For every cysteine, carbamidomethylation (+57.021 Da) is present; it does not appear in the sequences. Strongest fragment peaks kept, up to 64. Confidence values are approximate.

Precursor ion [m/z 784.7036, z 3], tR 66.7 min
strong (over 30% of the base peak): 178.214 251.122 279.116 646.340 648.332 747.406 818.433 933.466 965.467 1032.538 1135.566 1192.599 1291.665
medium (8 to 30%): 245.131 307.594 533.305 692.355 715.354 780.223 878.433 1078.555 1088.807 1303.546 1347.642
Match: QEESK[+114.0429]AAFGEEVDAVDTGISR
Chance of being right: 90%
Alternatives: none
Chemical formula: C97H154N28O40 | Mass error: +0.5 ppm | Share of listed intensity explained: 34% | Backbone bonds with an ion: 7 of 20 | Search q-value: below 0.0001 | Taxon: Homo sapiens | Precursor neutral mass: 2351.089 Da
Assignments:
533.305: y5
648.332: y6
747.406: y7
818.433: y8
933.466: y9
1032.538: y10
1347.642: y13
1303.546: b11-NH3

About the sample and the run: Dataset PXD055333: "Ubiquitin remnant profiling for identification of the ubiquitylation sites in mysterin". The sample analysed here came from Homo sapiens. Experimental condition: strain: HEK293T; material: cells; extract: K-ε-GG ubiquitin remnant peptide enrichment. The digest was prepared with trypsin. MS instrument: Orbitrap Fusion Lumos | fragmentation: HCD.